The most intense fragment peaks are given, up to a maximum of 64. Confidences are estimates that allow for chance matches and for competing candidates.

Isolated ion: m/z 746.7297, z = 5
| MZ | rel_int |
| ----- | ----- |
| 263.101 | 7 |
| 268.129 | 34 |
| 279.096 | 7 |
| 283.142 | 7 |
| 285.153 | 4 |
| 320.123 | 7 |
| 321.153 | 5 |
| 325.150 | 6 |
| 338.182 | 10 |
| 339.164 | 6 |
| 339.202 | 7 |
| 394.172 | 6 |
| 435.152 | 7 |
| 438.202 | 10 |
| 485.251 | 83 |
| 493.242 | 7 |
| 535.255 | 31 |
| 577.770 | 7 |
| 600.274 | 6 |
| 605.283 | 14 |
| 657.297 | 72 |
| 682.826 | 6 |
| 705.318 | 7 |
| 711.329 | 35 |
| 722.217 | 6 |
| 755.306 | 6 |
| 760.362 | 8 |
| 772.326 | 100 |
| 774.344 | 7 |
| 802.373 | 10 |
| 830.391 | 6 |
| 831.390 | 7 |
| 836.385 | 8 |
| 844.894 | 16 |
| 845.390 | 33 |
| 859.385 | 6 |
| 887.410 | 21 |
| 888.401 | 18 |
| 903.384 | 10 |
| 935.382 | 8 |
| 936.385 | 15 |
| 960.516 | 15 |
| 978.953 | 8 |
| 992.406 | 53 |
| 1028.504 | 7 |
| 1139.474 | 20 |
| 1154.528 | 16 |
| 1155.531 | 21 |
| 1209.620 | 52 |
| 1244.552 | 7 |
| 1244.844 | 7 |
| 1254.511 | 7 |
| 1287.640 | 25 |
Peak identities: [(338.182, "y2"), (485.251, "y3"), (600.274, "y4"), (657.297, "y5"), (772.326, "y6"), (935.382, "y7"), (992.406, "y8"), (1139.474, "y9"), (1254.511, "y10"), (283.142, "b3"), (605.283, "b6"), (830.391, "b9"), (887.410, "b10"), (1154.528, "b13"), (577.770, "b13(2+)"), (682.826, "b15(2+)"), (711.329, "b16(2+)"), (844.894, "b19(2+)"), (321.153, "y2-17"), (755.306, "y6-17"), (836.385, "b19-17(2+)"), (263.101, "internal DF"), (268.129, "internal GPP[Oxidation]"), (279.096, "internal YD"), (320.123, "internal DFG"), (325.150, "internal GPP[Oxidation]G"), (339.164, "internal AGPP[Oxidation]"), (435.152, "internal DGDF"), (493.242, "internal PAGPP[Oxidation]G"), (1155.531, "b13+i")]
First choice: GPQGHQGPAGPP[Oxidation]GP[Oxidation]PGP[Oxidation]PGP[Oxidation]PGVSGGGYDFGYDGDFYR, 0.10 / GPQGHQGPAGP[Oxidation]PGPP[Oxidation]GP[Oxidation]PGP[Oxidation]PGVSGGGYDFGYDGDFYR, 0.10 / GPQGHQGPAGP[Oxidation]PGP[Oxidation]PGPP[Oxidation]GP[Oxidation]PGVSGGGYDFGYDGDFYR, 0.10 / GPQGHQGPAGP[Oxidation]PGP[Oxidation]PGP[Oxidation]PGPP[Oxidation]GVSGGGYDFGYDGDFYR, 0.10
Too few site-determining ions to place the modification firmly.
Neutral mass: 3728.612 Da

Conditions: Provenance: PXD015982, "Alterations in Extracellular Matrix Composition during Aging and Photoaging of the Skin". Sample species: Homo sapiens. The sample: material: skin, hip; extract: insoluble ECM fraction (CNBr digest). Cleaved with trypsin. Source instrument: LTQ Orbitrap Velos.